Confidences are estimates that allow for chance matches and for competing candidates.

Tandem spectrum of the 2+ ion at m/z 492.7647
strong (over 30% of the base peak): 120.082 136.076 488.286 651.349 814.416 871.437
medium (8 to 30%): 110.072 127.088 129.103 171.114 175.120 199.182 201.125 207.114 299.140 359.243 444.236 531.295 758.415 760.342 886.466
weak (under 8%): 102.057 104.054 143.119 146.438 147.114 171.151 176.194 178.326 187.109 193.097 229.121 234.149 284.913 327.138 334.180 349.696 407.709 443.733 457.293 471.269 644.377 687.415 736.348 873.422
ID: LGYYEALR
Confidence: 0.99
Mods: none; Elemental formula: C46H69N11O13; Intensity explained: 63%; Bond coverage: 6 of 7; Protein: Cytosolic protein (C3Y92_14065, A0A4P6HML3); Residues: 136-143; Measured neutral mass: 983.515 Da; Order not fixed by the main ion series: A6-L7
Matched peaks:
| m/z | ion |
|---|---|
| 102.057 | E immonium |
| 136.076 | Y immonium |
| 143.119 | a2 |
| 171.114 | b2 |
| 175.120 | y1 |
| 299.140 | int(YY-CO) |
| 327.138 | int(YY) |
| 334.180 | b3 |
| 359.243 | y3 |
| 407.709 | y6^2 |
| 488.286 | y4 |
| 651.349 | y5 |
| 814.416 | y6 |
| 871.437 | y7 |

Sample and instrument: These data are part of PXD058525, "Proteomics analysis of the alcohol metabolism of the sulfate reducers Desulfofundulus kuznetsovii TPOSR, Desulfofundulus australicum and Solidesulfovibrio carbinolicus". Digestion of the proteins employed trypsin. Spectra from Orbitrap Exploris 480, fragmentation method HCD.